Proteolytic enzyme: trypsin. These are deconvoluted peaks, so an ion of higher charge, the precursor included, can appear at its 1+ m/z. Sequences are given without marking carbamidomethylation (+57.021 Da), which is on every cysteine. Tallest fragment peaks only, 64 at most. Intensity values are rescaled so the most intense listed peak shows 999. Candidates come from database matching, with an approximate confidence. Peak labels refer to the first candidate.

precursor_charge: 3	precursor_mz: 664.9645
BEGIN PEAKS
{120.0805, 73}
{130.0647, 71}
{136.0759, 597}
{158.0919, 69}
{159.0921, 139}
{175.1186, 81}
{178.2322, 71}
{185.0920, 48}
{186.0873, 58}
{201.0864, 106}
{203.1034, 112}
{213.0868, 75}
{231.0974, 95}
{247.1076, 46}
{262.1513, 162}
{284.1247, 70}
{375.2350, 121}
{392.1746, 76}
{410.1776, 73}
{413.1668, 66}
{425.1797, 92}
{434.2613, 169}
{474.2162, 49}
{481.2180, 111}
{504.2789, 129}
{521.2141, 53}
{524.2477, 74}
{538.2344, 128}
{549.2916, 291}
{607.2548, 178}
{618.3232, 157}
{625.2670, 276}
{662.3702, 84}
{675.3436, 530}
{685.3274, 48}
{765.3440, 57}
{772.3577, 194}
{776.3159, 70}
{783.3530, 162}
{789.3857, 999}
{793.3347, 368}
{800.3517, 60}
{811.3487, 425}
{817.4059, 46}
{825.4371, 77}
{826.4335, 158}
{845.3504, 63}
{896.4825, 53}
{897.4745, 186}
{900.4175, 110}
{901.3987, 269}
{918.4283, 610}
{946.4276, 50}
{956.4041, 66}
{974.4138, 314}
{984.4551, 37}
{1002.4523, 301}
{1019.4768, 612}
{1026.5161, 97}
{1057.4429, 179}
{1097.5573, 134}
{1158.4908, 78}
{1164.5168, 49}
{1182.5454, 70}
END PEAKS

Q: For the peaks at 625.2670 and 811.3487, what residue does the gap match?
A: The separation is 186.0817, consistent with tryptophan (W) at residue mass 186.0793.

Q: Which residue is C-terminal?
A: Arginine [R].

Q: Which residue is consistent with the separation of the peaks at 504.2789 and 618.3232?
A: The step is 114.0443; asparagine (N) has residue mass 114.0429 and matches it.

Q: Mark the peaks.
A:
175.1186 → y1 +R
262.1513 → y2 +S
375.2350 → y3 +L
504.2789 → y4 +E
618.3232 → y5 +N
675.3436 → y6 +G
789.3857 → y7 +N
918.4283 → y8 +E
1019.4768 → y9 +T
1182.5454 → y10 +Y
186.0873 → b2 +NA
410.1776 → b4 +SH
481.2180 → b5 +A
538.2344 → b6 +G
625.2670 → b7 +S
811.3487 → b8 +W
974.4138 → b9 +Y
772.3577 → y7-NH3
900.4175 → y8-H2O
901.3987 → y8-NH3
1002.4523 → y9-NH3
783.3530 → y14-H2O++
521.2141 → b6-NH3
607.2548 → b7-H2O
793.3347 → b8-H2O
956.4041 → b9-H2O
1057.4429 → b10-H2O
158.0919 → a2
203.1034 → int. TE-CO
213.0868 → int. TE-H2O
231.0974 → int. TE
136.0759 → Y immonium
159.0921 → W immonium

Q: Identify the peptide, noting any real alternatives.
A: {"NASHAGSWYTENGNELSR": 0.99}

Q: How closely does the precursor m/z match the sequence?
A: The calculated value is m/z 664.9647, and the resulting error is -0.3 ppm.